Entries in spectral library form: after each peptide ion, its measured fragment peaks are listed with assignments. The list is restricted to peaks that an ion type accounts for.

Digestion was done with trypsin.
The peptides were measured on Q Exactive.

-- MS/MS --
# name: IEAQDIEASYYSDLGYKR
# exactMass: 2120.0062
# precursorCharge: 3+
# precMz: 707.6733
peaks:
136.076/89.3 "immonium Y"
173.092/9.5 "int. EA-CO"
175.119/44.6 "y1"
183.076/30.9 "int. EA-H2O"
200.103/38.7 "int. AQ"
201.087/12.7 "int. EA"
201.123/43.4 "int. DI-CO"
215.139/100.0 "a2"
229.118/22.0 "int. DI"
243.134/94.9 "b2"
244.093/27.5 "int. QD"
303.214/8.7 "y2"
314.171/20.2 "b3"
315.130/54.1 "int. AQD"
358.158/13.2 "int. DIE"
429.200/10.8 "int. DIEA"
444.172/14.6 "int. EAQD"
523.300/30.1 "y4"
557.256/16.0 "b5"
636.383/75.6 "y5"
751.411/18.0 "y6"
838.441/52.0 "y7"
1001.504/54.1 "y8"
1164.566/28.4 "y9"
1251.600/39.6 "y10"
1322.637/34.8 "y11"
1451.680/28.6 "y12"
Match confidence: 0.99

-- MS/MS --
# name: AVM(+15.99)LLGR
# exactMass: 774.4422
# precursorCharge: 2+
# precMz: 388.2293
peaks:
143.118/98.6 "a2"
157.108/2.2 "y1-H2O"
158.093/18.4 "y1-NH3"
171.113/28.2 "b2"
175.119/47.7 "y1"
215.114/12.3 "y2-NH3"
232.140/18.4 "y2"
254.150/3.2 "b3-CH4SO"
318.148/6.1 "b3"
328.198/9.6 "y3-NH3"
345.224/26.0 "y3"
458.308/44.8 "y4"
541.346/100.0 "y5-CH4SO"
605.343/17.0 "y5"
Match confidence: 0.99

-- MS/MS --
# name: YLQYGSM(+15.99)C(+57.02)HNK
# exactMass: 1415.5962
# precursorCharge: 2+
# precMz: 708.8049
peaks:
129.102/19.3 "y1-H2O"
130.086/4.9 "y1-NH3"
136.076/100.0 "immonium Y"
147.113/7.6 "y1"
242.150/9.6 "int. LQ"
244.130/3.3 "y2-NH3"
249.160/73.6 "a2"
252.110/4.9 "int. HN"
261.156/13.6 "y2"
264.134/7.4 "int. QY-CO"
277.155/19.4 "b2"
292.129/2.6 "int. QY"
298.096/4.1 "int. C(+57.02)H"
381.189/3.4 "y3-NH3"
398.215/15.6 "y3"
405.215/8.5 "b3"
541.221/3.3 "y4-NH3"
558.246/10.8 "y4"
561.725/6.2 "y9-H2O++"
562.219/7.3 "y9-NH3++"
641.286/4.7 "y5-CH4SO"
688.249/4.5 "y5-NH3"
705.279/3.3 "y5"
728.312/6.9 "y6-CH4SO"
785.336/21.2 "y7-CH4SO"
792.312/3.6 "y6"
849.336/16.2 "y7"
948.400/23.8 "y8-CH4SO"
995.368/3.2 "y8-NH3"
1012.398/12.4 "y8"
1076.463/3.1 "y9-CH4SO"
1123.427/5.7 "y9-NH3"
Match confidence: 0.99

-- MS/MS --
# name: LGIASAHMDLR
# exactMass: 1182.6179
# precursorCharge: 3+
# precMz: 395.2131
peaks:
131.081/5.2 "int. AS-CO"
143.118/80.7 "a2"
157.134/6.4 "int. IA-CO"
158.092/8.9 "y1-NH3"
159.076/4.9 "int. AS"
171.113/32.1 "b2"
175.119/29.7 "y1"
185.129/4.9 "int. IA"
201.123/9.0 "int. DL-CO"
209.104/6.8 "int. AH"
219.080/5.4 "int. MD-CO"
229.118/5.9 "int. DL"
242.150/5.7 "int. GIA"
247.075/13.6 "int. MD"
271.176/6.2 "y2-NH3"
288.203/100.0 "y2"
296.135/5.8 "int. SAH"
336.168/23.6 "y5++"
360.158/9.5 "int. MDL"
367.171/4.9 "int. ASAH"
371.687/6.3 "y6++"
384.133/12.7 "int. HMD"
403.230/8.2 "y3"
415.202/7.1 "y7++"
450.721/5.6 "y8++"
455.170/3.8 "int. AHMD"
534.271/19.6 "y4"
671.329/19.3 "y5"
742.367/11.2 "y6"
829.398/18.0 "y7"
900.434/20.7 "y8"
Match confidence: 0.99

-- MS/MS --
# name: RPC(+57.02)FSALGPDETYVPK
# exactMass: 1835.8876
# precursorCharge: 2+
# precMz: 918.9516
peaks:
129.102/25.0 "y1-H2O"
130.086/7.8 "y1-NH3"
136.076/50.9 "immonium Y"
147.113/24.5 "y1"
155.081/2.1 "int. GP"
185.092/1.8 "int. PD-CO"
197.128/2.2 "int. VP"
213.087/11.9 "int. PD"
226.155/20.5 "y2-H2O"
227.139/2.8 "y2-NH3"
237.122/3.1 "int. TY-CO"
244.165/100.0 "y2"
254.161/4.5 "b2"
265.117/2.1 "int. TY"
270.108/11.6 "int. GPD"
342.129/10.5 "int. PDE"
343.234/6.3 "y3"
383.193/2.1 "int. LGPD"
399.151/7.1 "int. GPDE"
443.176/3.8 "int. PDET"
445.220/2.4 "b8++"
551.260/4.0 "b10++"
561.261/2.2 "b4"
606.777/1.6 "b11-H2O++"
615.781/4.6 "b11++"
648.294/4.8 "b5"
657.300/5.8 "b12-H2O++"
666.306/5.5 "b12++"
691.333/2.7 "a6"
719.329/13.2 "b6"
804.418/7.5 "a7"
832.412/35.6 "b7"
861.438/1.9 "a8"
889.433/28.8 "b8"
1084.489/4.0 "b10-NH3"
1101.514/25.5 "b10"
1202.558/1.8 "a11"
1230.557/9.8 "b11"
1303.611/4.4 "a12"
1313.594/13.1 "b12-H2O"
1331.604/12.3 "b12"
1466.671/14.7 "a13"
1477.647/2.4 "b13-NH3"
1494.668/13.2 "b13"
1565.741/33.6 "y14-H2O"
1593.736/9.0 "b14"
Match confidence: 0.99

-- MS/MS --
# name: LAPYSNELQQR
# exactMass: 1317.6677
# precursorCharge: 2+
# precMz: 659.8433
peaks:
136.076/39.8 "immonium Y"
157.134/18.0 "a2"
175.119/33.8 "y1"
185.129/9.1 "b2"
303.177/7.6 "y2"
348.155/8.6 "int. PYS"
431.235/11.8 "y3"
544.321/22.4 "y4"
567.779/8.3 "y9++"
673.364/10.8 "y5"
857.404/7.3 "y7-NH3"
874.438/100.0 "y7"
1020.476/7.4 "y8-NH3"
1037.501/50.7 "y8"
1134.554/22.6 "y9"
Match confidence: 0.99